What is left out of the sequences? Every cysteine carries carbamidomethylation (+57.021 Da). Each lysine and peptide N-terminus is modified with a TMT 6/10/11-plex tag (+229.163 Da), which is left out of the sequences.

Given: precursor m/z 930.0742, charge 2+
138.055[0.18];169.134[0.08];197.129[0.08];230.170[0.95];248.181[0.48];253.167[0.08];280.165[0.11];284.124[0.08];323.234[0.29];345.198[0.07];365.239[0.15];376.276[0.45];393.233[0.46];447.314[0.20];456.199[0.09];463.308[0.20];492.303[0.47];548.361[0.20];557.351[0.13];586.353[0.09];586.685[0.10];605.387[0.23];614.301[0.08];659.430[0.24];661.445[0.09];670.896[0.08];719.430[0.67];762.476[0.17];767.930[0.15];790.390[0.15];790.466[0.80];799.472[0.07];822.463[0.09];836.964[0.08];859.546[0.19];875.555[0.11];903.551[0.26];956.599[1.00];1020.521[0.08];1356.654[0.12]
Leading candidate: YVINAIPPTLTAK (prob. 99%)
Molecular formula: C82[13C]8H149N17[15N]2O22
Monoisotopic mass: 1858.1334 Da
Precursor mass error: +0.3 ppm
Matched intensity: 67%
Bonds covered: 11 of 12
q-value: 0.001
Organism: Homo sapiens
Neutral mass: 1858.134 Da
Matched peaks: 376.276 y1, 447.314 y2, 548.361 y3, 661.445 y4, 859.546 y6, 956.599 y7, 393.233 b1, 492.303 b2, 605.387 b3, 719.430 b4, 790.466 b5, 903.551 b6, 365.239 a1, 762.476 a5, 875.555 a6, 230.170 intact tag

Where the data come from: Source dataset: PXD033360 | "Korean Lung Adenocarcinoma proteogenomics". The sample comes from Homo sapiens. The sample: material: lung tissue; clinical group: never-smoker lung adenocarcinoma without EGFR or ALK alteration; extract: tryptic peptides, high-pH reversed-phase fraction, global proteome; fraction: 1. The digesting enzyme was trypsin. The spectra come from Q Exactive, and fragmentation was by HCD.